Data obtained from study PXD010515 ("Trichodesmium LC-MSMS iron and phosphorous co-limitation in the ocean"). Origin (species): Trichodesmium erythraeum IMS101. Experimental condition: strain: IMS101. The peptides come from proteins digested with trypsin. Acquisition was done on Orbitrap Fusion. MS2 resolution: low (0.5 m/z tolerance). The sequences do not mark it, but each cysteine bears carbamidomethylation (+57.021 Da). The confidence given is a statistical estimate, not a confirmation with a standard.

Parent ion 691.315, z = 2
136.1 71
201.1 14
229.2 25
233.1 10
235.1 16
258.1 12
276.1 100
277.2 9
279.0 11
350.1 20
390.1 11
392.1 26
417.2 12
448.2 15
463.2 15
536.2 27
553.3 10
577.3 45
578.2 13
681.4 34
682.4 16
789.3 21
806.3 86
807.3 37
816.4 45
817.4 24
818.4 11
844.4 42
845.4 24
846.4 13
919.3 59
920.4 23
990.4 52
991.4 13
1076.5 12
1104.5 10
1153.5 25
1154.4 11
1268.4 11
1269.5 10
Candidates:
1. IDYAINDEGDTR	0.99
Modifications: none; Share of listed intensity explained: 66%; Cleavages seen: 9 of 11; Protein match: Surface antigen (D15) (Tery_4653, Q10VV1); Observed mass: 1380.615 Da; Order not shown by the fragments: N6-D7, T11-R12
Peak annotations:
| m/z | ion |
|---|---|
| 276.1 | y2 |
| 806.3 | y7 |
| 136.1 | imm Y |
| 919.3 | y8 |
| 990.4 | y9 |
| 577.3 | y5 |
| 807.3 | y7 13C |
| 392.1 | b3 |
| 1153.5 | y10 |
| 229.2 | b2 |
| 920.4 | y8 13C |
| 789.3 | y7-NH3 |
| 448.2 | y4 |
| 463.2 | b4 |
| 201.1 | a2 |
| 991.4 | b9 |
| 578.2 | y5 13C |
| 258.1 | y2-H2O |
| 1268.4 | y11 |
| 1154.4 | y10 13C |
| 1269.5 | y11 13C |